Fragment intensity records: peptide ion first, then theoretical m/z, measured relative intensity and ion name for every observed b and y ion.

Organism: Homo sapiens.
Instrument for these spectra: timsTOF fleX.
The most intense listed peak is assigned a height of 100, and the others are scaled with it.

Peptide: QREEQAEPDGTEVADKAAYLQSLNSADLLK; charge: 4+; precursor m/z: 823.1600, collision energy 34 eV
m=260.197 h=66 (y(2))
m=285.167 h=45 (b(2))
m=436.199 h=96 (b(7) 2+)
m=543.252 h=62 (b(4))
m=621.273 h=100 (b(11) 2+)
m=646.377 h=23 (y(6))
m=671.311 h=20 (b(5))
m=735.329 h=75 (b(13) 2+)
m=742.348 h=23 (b(6))
m=760.420 h=20 (y(7))
m=871.390 h=63 (b(7))
m=873.504 h=41 (y(8))
m=927.927 h=87 (b(17) 2+)
m=960.525 h=19 (y(18) 2+)
m=960.536 h=23 (y(9))
m=963.445 h=71 (b(18) 2+)
m=1083.470 h=44 (b(9))
m=1088.595 h=43 (y(10))
m=1101.519 h=36 (b(20) 2+)
m=1165.548 h=28 (b(21) 2+)
m=1210.121 h=45 (y(23) 2+)

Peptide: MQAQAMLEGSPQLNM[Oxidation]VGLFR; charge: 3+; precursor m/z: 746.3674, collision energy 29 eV
m=260.106 h=35 (b(2))
m=435.271 h=39 (y(3))
m=483.266 h=65 (y(8) 2+)
m=492.293 h=39 (y(4))
m=530.239 h=58 (b(5))
m=591.361 h=33 (y(5))
m=595.821 h=100 (y(10) 2+)
m=639.337 h=55 (y(11) 2+)
m=661.280 h=73 (b(6))
m=667.848 h=34 (y(12) 2+)
m=732.369 h=46 (y(13) 2+)
m=738.397 h=44 (y(6))
m=774.364 h=33 (b(7))
m=852.440 h=19 (y(7))
m=854.431 h=24 (y(15) 2+)
m=903.406 h=36 (b(8))
m=960.428 h=15 (b(9))
m=965.524 h=47 (y(8))
m=1047.460 h=47 (b(10))
m=1093.582 h=45 (y(9))
m=1190.635 h=36 (y(10))
m=1272.571 h=30 (b(12))
m=1334.688 h=17 (y(12))

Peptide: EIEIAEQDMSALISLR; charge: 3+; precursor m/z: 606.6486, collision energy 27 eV
m=375.235 h=61 (y(3))
m=445.760 h=100 (y(8) 2+)
m=485.261 h=48 (b(4))
m=488.319 h=54 (y(4))
m=556.298 h=36 (b(5))
m=601.403 h=69 (y(5))
m=667.343 h=10 (y(12) 2+)
m=672.440 h=53 (y(6))
m=685.340 h=84 (b(6))
m=759.472 h=89 (y(7))
m=890.513 h=13 (y(8))
m=928.426 h=56 (b(8))
m=1005.540 h=48 (y(9))
m=1059.466 h=46 (b(9))
m=1262.641 h=11 (y(11))

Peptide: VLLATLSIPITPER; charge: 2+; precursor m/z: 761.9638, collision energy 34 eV
m=326.244 h=10 (b(3))
m=401.214 h=25 (y(3))
m=498.329 h=16 (b(5))
m=502.262 h=18 (y(4))
m=611.413 h=18 (b(6))
m=615.346 h=27 (y(5))
m=698.445 h=36 (b(7))
m=712.399 h=100 (y(6))
m=811.529 h=18 (b(8))
m=825.483 h=31 (y(7))
m=908.582 h=18 (b(9))
m=912.515 h=78 (y(8))
m=1021.666 h=4 (b(10))
m=1025.599 h=38 (y(9))
m=1122.713 h=7 (b(11))
m=1126.647 h=27 (y(10))
m=1197.684 h=31 (y(11))
m=1310.768 h=8 (y(12))

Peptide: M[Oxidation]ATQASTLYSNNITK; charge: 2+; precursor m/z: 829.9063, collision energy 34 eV
m=320.127 h=81 (b(3))
m=448.186 h=63 (b(4))
m=475.287 h=81 (y(4))
m=519.223 h=29 (b(5))
m=606.255 h=29 (b(6))
m=676.362 h=35 (y(6))
m=707.303 h=67 (b(7))
m=820.387 h=29 (b(8))
m=839.426 h=100 (y(7))
m=952.510 h=72 (y(8))
m=983.450 h=86 (b(9))
m=1053.557 h=78 (y(9))
m=1070.482 h=54 (b(10))
m=1140.589 h=51 (y(10))
m=1211.627 h=39 (y(11))
m=1339.685 h=27 (y(12))
m=1440.733 h=25 (y(13))

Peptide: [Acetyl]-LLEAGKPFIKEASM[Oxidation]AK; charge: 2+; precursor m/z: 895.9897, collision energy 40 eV
m=398.229 h=30 (b(3))
m=780.392 h=100 (y(7))
m=898.503 h=36 (b(8))
m=1265.692 h=61 (y(11))
m=1322.714 h=91 (y(12))
m=1393.751 h=38 (y(13))

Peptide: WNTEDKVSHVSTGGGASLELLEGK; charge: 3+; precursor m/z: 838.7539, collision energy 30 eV
m=333.177 h=61 (y(3))
m=559.345 h=66 (y(5))
m=598.788 h=100 (b(10) 2+)
m=642.304 h=82 (b(11) 2+)
m=659.846 h=93 (y(14) 2+)
m=692.828 h=37 (b(12) 2+)
m=721.339 h=50 (b(13) 2+)
m=774.342 h=22 (b(6))
m=801.472 h=60 (y(7))
m=873.410 h=50 (b(7))
m=888.504 h=49 (y(8))
m=1097.501 h=54 (b(9))
m=1130.605 h=60 (y(12))
m=1164.588 h=24 (y(23) 2+)
m=1184.574 h=9 (b(23) 2+)
m=1318.685 h=9 (y(14))

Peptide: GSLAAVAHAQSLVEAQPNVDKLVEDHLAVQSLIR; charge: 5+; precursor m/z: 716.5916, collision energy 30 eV
m=258.145 h=32 (b(3))
m=497.259 h=39 (b(11) 2+)
m=553.801 h=24 (b(12) 2+)
m=576.330 h=33 (y(10) 2+)
m=616.378 h=22 (y(5))
m=640.852 h=26 (y(11) 2+)
m=690.386 h=23 (y(12) 2+)
m=707.383 h=4 (b(8))
m=715.446 h=34 (y(6))
m=746.928 h=37 (y(13) 2+)
m=778.421 h=24 (b(9))
m=786.483 h=41 (y(7))
m=868.489 h=26 (y(15) 2+)
m=899.567 h=5 (y(8))
m=993.511 h=13 (b(11))
m=1023.571 h=100 (y(18) 2+)
m=1036.626 h=31 (y(9))
m=1087.600 h=19 (y(19) 2+)
m=1123.119 h=36 (y(20) 2+)

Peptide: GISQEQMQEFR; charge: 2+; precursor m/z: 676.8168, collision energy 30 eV
m=451.230 h=96 (y(3))
m=515.246 h=83 (b(5))
m=579.289 h=71 (y(4))
m=643.305 h=59 (b(6))
m=710.329 h=64 (y(5))
m=838.388 h=76 (y(6))
m=967.430 h=100 (y(7))
m=1095.489 h=13 (y(8))
m=1182.521 h=42 (y(9))

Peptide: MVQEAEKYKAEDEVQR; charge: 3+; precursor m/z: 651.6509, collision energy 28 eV
m=488.217 h=44 (b(4))
m=531.289 h=50 (y(4))
m=569.280 h=69 (y(9) 2+)
m=633.328 h=42 (y(10) 2+)
m=646.315 h=100 (y(5))
m=697.849 h=58 (y(11) 2+)
m=711.832 h=57 (b(12) 2+)
m=733.368 h=45 (y(12) 2+)
m=775.358 h=35 (y(6))
m=797.889 h=37 (y(13) 2+)
m=825.888 h=42 (b(14) 2+)
m=846.395 h=63 (y(7))
m=861.918 h=56 (y(14) 2+)
m=911.453 h=65 (y(15) 2+)
m=1394.691 h=8 (y(11))

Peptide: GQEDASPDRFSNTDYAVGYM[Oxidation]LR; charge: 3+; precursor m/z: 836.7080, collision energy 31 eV
m=430.157 h=42 (b(4))
m=435.238 h=54 (y(3))
m=501.194 h=29 (b(5))
m=552.241 h=65 (b(10) 2+)
m=588.226 h=31 (b(6))
m=598.302 h=46 (y(4))
m=602.787 h=49 (y(10) 2+)
m=652.779 h=18 (b(12) 2+)
m=655.323 h=70 (y(5))
m=703.303 h=47 (b(13) 2+)
m=754.392 h=53 (y(6))
m=760.816 h=67 (b(14) 2+)
m=825.429 h=34 (y(7))
m=842.348 h=81 (b(15) 2+)
m=877.866 h=76 (b(16) 2+)
m=927.400 h=27 (b(17) 2+)
m=956.407 h=25 (b(9))
m=960.949 h=100 (y(16) 2+)
m=988.492 h=15 (y(8))
m=1004.465 h=72 (y(17) 2+)
m=1037.443 h=45 (b(19) 2+)
m=1039.984 h=51 (y(18) 2+)
m=1097.497 h=30 (y(19) 2+)
m=1103.475 h=18 (b(10))
m=1103.519 h=40 (y(9))
m=1110.961 h=21 (b(20) 2+)
m=1162.018 h=90 (y(20) 2+)
m=1204.567 h=25 (y(10))
m=1226.048 h=7 (y(21) 2+)

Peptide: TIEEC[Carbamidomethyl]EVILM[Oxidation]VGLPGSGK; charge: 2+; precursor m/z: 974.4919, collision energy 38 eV
m=291.166 h=11 (y(3))
m=344.182 h=49 (b(3))
m=445.241 h=88 (y(5))
m=473.224 h=32 (b(4))
m=558.325 h=53 (y(6))
m=615.346 h=100 (y(7))
m=633.255 h=46 (b(5))
m=714.414 h=61 (y(8))
m=762.297 h=61 (b(6))
m=861.366 h=35 (b(7))
m=861.450 h=35 (y(9))
m=974.450 h=27 (b(8))
m=974.534 h=10 (y(10))
m=1087.618 h=21 (y(11))
m=1186.686 h=22 (y(12))
m=1315.729 h=39 (y(13))
m=1333.638 h=10 (b(11))
m=1390.659 h=60 (b(12))
m=1503.743 h=21 (b(13))

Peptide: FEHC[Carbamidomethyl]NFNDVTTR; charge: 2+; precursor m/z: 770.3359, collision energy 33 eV
m=476.283 h=100 (y(4))
m=574.208 h=97 (b(4))
m=591.310 h=34 (y(5))
m=688.251 h=85 (b(5))
m=835.319 h=72 (b(6))
m=852.421 h=48 (y(7))
m=949.362 h=66 (b(7))
m=966.464 h=15 (y(8))
m=1126.495 h=68 (y(9))
m=1163.458 h=66 (b(9))